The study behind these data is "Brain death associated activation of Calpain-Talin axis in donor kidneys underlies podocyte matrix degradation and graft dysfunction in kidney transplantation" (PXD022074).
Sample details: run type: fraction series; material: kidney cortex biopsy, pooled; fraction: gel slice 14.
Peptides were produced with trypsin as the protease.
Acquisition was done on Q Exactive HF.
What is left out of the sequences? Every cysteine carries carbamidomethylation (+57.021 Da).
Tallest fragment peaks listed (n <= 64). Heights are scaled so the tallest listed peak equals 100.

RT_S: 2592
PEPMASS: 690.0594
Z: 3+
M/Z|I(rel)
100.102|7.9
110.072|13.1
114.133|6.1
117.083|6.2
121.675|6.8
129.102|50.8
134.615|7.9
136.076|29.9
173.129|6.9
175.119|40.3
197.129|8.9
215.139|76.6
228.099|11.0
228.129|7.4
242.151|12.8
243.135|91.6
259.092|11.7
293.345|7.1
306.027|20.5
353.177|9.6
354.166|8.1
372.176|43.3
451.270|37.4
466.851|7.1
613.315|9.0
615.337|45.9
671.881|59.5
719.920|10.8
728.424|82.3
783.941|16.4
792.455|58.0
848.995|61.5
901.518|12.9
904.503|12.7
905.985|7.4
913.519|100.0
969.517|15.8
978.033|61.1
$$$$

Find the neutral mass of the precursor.
By the relation M = (m/z − 1.00728) × 3, M is 2067.156 Da.

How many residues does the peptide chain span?
It contains 17 residues.

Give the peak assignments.
175.119: y1
901.518: y7
451.270: y7 2+
615.337: y10 2+
671.881: y11 2+
728.424: y12 2+
792.455: y13 2+
848.995: y14 2+
913.519: y15 2+
978.033: y16 2+
243.135: b2
372.176: b3
613.315: b5
719.920: y12-NH3 2+
783.941: y13-NH3 2+
904.503: y15-H2O 2+
969.517: y16-NH3 2+
354.166: b3-H2O
215.139: a2
242.151: int LQ
259.092: int EE

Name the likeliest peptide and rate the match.
IEELQLIVNDKSQNLRR
Conf.: 0.90

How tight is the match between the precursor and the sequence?
Calc. m/z 690.0552, error +6.1 ppm.

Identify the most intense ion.
That's y15 2+ at m/z 913.519, in other words the last 15 residues (ELQLIVNDKSQNLRR), charge 2+.

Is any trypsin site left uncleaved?
missed=2; after K11 and R16.